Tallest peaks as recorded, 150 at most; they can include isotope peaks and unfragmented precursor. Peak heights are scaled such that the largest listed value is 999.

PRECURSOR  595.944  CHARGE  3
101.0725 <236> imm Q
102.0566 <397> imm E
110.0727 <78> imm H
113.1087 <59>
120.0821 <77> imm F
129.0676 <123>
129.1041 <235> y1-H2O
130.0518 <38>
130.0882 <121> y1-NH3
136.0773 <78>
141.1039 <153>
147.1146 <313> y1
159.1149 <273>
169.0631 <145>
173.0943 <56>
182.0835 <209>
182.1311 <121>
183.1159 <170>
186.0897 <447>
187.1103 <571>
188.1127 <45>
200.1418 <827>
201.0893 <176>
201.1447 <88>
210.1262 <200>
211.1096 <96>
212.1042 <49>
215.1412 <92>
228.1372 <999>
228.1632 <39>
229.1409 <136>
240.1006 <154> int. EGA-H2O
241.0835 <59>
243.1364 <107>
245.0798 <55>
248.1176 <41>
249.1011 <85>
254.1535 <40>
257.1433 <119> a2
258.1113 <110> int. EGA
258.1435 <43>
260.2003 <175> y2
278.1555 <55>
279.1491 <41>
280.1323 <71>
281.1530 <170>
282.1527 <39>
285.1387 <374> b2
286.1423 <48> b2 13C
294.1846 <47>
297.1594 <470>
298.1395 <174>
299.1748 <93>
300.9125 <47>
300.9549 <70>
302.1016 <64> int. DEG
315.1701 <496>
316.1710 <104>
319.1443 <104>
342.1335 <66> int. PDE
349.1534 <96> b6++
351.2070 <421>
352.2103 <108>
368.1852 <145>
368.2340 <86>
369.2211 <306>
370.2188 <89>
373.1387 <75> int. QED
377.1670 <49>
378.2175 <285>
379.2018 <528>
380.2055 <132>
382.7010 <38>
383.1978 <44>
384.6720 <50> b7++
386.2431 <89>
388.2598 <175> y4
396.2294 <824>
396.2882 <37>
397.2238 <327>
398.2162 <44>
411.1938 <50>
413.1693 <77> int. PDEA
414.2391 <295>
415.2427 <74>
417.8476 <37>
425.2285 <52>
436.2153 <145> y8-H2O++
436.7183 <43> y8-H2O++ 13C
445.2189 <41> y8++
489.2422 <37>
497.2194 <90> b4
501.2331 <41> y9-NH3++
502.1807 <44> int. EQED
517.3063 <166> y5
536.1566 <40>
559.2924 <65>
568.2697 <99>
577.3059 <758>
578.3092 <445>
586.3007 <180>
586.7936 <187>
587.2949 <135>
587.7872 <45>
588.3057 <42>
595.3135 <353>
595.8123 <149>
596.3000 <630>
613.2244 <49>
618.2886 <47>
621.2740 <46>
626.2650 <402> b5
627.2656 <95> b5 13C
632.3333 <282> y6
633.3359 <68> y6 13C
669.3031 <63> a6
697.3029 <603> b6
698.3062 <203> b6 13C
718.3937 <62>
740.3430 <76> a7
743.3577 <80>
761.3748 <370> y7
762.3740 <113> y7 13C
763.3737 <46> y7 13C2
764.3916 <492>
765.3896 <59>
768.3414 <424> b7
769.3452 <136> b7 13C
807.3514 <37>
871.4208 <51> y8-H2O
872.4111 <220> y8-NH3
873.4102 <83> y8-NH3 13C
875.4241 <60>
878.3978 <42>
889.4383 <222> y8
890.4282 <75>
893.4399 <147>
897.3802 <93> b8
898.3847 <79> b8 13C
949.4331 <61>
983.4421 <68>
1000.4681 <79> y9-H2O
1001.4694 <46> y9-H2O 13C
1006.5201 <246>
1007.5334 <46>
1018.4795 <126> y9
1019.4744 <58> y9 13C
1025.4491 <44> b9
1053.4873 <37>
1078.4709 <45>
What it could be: {"HFPDEAAEQEDEGAIK": "firm"}
Explained intensity: 31%; Backbone bonds with an ion: 12 of 15; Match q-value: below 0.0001; Precursor neutral mass: 1784.810 Da; Residues whose order the peaks leave open: H1-F2, P3-D4, G13-A14
Apparently also in the isolation window: GQLEPVYEEK/2 at m/z 596.31, with 186.0897 [b2] | 299.1748 [b3] | 568.2697 [y4] | 764.3916 [y6] | 893.4399 [y7] | 1006.5201 [y8]

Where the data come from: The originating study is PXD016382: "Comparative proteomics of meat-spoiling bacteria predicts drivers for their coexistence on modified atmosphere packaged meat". Recorded for this sample: material: bacterial cells; medium: meat simulation medium; time: exponential growth phase. The digesting enzyme was trypsin. Fragmentation was carried out by HCD, with Q Exactive HF-X as the instrument.